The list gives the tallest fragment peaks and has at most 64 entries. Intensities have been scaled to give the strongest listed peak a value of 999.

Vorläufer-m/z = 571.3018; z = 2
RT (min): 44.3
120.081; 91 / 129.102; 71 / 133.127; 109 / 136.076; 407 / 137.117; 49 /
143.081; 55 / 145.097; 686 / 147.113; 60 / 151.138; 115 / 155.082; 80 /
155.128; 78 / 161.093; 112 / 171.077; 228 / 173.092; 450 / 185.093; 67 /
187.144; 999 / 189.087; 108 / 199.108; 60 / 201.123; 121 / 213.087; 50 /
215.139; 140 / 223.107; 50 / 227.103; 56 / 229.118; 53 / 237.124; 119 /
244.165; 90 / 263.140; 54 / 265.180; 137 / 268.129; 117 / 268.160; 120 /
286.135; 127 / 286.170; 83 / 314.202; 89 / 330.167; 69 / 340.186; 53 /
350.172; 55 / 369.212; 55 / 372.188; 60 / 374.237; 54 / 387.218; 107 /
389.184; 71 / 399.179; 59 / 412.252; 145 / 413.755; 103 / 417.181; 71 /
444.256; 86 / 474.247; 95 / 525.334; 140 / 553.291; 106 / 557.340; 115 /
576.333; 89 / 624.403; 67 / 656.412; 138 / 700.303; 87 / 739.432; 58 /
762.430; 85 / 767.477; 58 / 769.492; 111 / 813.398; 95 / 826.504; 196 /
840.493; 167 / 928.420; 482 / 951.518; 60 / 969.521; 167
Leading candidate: TAETDVLFNK[Label:2H(4)]
Chance of being right: 0.90
PTMs: a SILAC label on K10; Chemical formula: C50H76[2H]4N12O18; Matched intensity: 27%; Species: Homo sapiens; Precursor neutral mass: 1140.589 Da
Identified fragments: y1 at 151.138, y2 at 265.180, y3 at 412.252, y4 at 525.334, y5 at 624.403, y6 at 739.432, y8 at 969.521, b2 at 173.092, y1-H2O at 133.127, y8-H2O at 951.518, b2-H2O at 155.082, a2 at 145.097, immonium F at 120.081

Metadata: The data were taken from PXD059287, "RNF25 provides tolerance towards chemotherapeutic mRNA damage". The sample comes from Homo sapiens. Conditions of this sample: strain: HAP1; material: cells; dose: 5 µM; time: 4 hours; extract: diGly (ubiquitin remnant) peptide enrichment. Digestion protease: trypsin. For these measurements the instrument was Q Exactive Plus and fragmentation was done by HCD.